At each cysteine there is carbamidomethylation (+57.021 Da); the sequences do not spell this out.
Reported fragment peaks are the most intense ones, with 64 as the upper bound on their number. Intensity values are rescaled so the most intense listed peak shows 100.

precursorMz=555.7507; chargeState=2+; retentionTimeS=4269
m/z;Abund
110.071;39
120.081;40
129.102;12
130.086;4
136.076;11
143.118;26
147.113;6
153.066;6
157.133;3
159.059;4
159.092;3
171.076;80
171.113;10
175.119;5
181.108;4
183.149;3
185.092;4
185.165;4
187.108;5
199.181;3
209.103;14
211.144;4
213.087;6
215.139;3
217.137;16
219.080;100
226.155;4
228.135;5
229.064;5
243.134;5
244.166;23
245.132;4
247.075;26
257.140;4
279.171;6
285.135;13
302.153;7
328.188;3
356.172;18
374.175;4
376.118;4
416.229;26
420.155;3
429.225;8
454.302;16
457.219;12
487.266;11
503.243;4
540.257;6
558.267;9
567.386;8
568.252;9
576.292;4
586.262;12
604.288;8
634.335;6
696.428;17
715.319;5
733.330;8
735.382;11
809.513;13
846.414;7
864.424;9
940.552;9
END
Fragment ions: 110.071 [imm(H)]; 120.081 [imm(F)]; 219.080 [a(2)]; 229.064 [b(2)-H2O]; 247.075 [b(2)]; 279.171 [y(2)]; 356.172 [internal-FAH]; 376.118 [b(3)]; 416.229 [y(3)]; 457.219 [internal-TFAH]; 487.266 [y(4)]; 503.243 [internal-FAHF]; 634.335 [y(5)]; 735.382 [y(6)]; 846.414 [y(7)-H2O]; 864.424 [y(7)]
First choice: DMETFAHFI
Estimated confidence: 0.99
Alternative assignments: none in contention
Modifications: none | Elemental formula: C51H71N11O15S | Intensity explained: 42% | Backbone bonds with an ion: 6 of 8 | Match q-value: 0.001 | Neutral mass: 1109.487 Da | Termini: one end was not made by the enzyme | Order taken from the database: D1-M2, F8-I9

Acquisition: For digestion, trypsin was used. These are HCD spectra acquired on Orbitrap Exploris 480.